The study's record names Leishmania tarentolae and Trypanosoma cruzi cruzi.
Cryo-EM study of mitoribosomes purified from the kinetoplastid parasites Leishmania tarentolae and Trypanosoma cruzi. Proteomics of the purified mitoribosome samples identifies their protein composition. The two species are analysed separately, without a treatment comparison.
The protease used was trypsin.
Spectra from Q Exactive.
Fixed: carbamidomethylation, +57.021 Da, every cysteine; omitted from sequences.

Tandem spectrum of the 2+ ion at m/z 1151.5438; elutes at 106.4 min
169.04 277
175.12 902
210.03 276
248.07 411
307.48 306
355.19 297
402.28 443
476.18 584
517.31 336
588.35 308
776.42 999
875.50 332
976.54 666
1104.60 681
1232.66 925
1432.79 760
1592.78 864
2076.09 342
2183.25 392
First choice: CSLDAYCSLQQTVTSADVKR [very strong]
PTMs: only the fixed ones
Formula: C94H156N28O35S2
Monoisotopic mass: 2301.0729 Da
Precursor mass error: +0.1 ppm
Bond coverage: 13 of 19
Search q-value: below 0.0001
Protein match: Rhodanese domain-containing protein (LtaPh_0400500, A0A640K8H9)
Location: 112-131
Taxon: Leishmania tarentolae
Precursor neutral mass: 2301.073 Da
Residues the ladder does not order: C1-S2, L3-D4, A5-Y6, S8-L9, T14-S15, V18-K19
Ion assignments: y1 175.12 | b2 248.07 | y3 402.28 | b4 476.18 | y4 517.31 | y5 588.35 | y7 776.42 | y8 875.50 | y9 976.54 | y10 1104.60 | y11 1232.66 | y13 1432.79 | y14 1592.78